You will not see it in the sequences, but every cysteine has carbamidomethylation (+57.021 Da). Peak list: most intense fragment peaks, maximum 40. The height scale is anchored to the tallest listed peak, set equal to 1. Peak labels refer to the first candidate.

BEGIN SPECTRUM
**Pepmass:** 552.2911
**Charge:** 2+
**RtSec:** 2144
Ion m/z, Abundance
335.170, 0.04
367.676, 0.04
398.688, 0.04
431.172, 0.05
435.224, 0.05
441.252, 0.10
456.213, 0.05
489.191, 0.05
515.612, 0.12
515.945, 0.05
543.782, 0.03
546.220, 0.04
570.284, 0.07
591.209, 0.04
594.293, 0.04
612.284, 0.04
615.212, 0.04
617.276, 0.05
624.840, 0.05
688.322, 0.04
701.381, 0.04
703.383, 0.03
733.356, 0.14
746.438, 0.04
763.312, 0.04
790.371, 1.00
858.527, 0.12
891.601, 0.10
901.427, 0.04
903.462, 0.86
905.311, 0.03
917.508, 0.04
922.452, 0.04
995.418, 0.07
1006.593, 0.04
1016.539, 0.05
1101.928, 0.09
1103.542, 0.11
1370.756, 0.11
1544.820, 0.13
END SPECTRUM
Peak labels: y3+ at 441.25; p-NH3++ at 543.78; y4+ at 570.28; y5+ at 733.36; y6+ at 790.37; y7+ at 903.46; y8+ at 1016.54
ID: SLLGYEFFK
Confidence: secure
Formula: C55H78N10O14
Monoisotopic mass: 1102.5699 Da
Taxon: Periconia digitata
Neutral mass: 1102.568 Da

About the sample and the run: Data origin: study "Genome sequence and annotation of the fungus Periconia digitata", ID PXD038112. The sample was sourced from Periconia digitata. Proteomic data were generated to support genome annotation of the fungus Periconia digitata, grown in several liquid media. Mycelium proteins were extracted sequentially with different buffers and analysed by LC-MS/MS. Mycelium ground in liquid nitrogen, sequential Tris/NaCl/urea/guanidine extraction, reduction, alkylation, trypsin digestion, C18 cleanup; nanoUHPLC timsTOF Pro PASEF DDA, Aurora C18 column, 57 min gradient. Protein cleavage by trypsin. MS/MS acquired on timsTOF Pro.